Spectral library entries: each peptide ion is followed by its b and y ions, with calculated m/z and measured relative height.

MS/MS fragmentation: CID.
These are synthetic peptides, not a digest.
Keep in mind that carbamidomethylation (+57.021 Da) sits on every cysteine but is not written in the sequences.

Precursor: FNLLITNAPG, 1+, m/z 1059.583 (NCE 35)
459.220;2 y5
572.304;2 y6
601.371;4 b5
685.388;3 y7
702.419;2 b6
798.472;4 y8
816.461;6 b7
887.499;100 b8
912.515;1 y9
984.551;1 b9

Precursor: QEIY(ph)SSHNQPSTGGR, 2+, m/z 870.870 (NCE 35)
258.108;1 b2
289.162;7 y3
390.210;5 y4
477.242;4 y5
520.198;2 b8 2+
564.263;2 y11 2+
574.294;100 y6
614.222;1 b4
685.778;12 y12 2+
701.254;1 b5
702.353;11 y7
742.320;30 y13 2+
788.286;4 b6
816.396;43 y8
953.455;9 y9
1039.388;3 b8
1040.487;8 y10
1127.519;8 y11
1167.447;5 b9
1351.531;1 b11
1370.548;4 y12
1483.633;2 y13
1509.601;2 b13

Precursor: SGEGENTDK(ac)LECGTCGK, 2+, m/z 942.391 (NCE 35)
364.165;13 y3
460.167;7 b5
465.213;4 y4
522.234;19 y5
574.210;5 b6
675.258;8 b7
682.265;67 y6
712.811;4 y12 2+
760.812;3 b14 2+
777.332;4 y13 2+
790.285;16 b8
805.843;15 y14 2+
811.307;76 y7
869.338;2 b16 2+
870.364;10 y15 2+
924.391;100 y8
960.391;7 b9
1073.475;18 b10
1094.497;36 y9
1202.517;20 b11
1209.524;41 y10
1310.572;27 y11
1362.548;10 b12
1419.569;2 b13
1424.615;27 y12
1520.617;7 b14
1610.678;2 y14
1680.648;3 b15

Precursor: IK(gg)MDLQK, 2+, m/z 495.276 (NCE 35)
147.113;5 y1
275.171;3 y2
356.229;17 b2
358.194;2 b5 2+
388.255;30 y3
422.223;1 b6 2+
438.734;37 y6 2+
487.270;26 b3
503.282;19 y4
602.297;24 b4
634.323;100 y5
715.381;10 b5
843.439;17 b6
876.461;13 y6

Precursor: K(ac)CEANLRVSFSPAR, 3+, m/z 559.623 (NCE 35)
175.119;2 y1
230.597;1 b3 2+
246.156;2 y2
331.143;9 b2
332.674;3 y6 2+
343.209;7 y3
430.241;6 y4
457.729;9 b7 2+
460.186;13 b3
507.263;5 b8 2+
516.801;9 y9 2+
531.223;15 b4
550.779;42 b9 2+
573.823;15 y10 2+
577.309;8 y5
609.341;28 y11 2+
624.314;1 b10 2+
645.266;3 b5
664.341;13 y6
667.830;4 b11 2+
673.862;100 y12 2+
716.356;3 b12 2+
751.875;3 b13 2+
753.878;33 y13 2+
758.350;2 b6
763.410;4 y7
914.451;1 b7

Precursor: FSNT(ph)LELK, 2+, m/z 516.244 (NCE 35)
147.113;5 y1
235.108;42 b2
251.665;1 y4 2+
260.197;76 y2
342.172;1 y5 2+
349.151;5 b3
389.239;43 y3
399.194;6 y6 2+
442.710;14 y7 2+
502.324;62 y4
530.165;2 b4
643.249;6 b5
683.338;13 y5
772.291;24 b6
797.380;100 y6
884.412;49 y7
885.375;27 b7

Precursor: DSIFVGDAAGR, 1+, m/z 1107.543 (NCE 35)
374.215;29 y4
463.219;1 b4
489.242;2 y5
546.263;1 y6
645.331;2 y7
792.400;1 y8
905.484;3 y9
992.516;100 y10

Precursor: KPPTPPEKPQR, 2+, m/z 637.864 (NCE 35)
226.155;3 b2
400.230;2 y3
424.255;4 b4
426.240;8 y7 2+
525.291;6 y9 2+
528.325;9 y4
573.817;100 y10 2+
747.404;6 b7
754.421;1 y6
851.473;19 y7
952.521;9 y8
1049.574;17 y9
1100.610;2 b10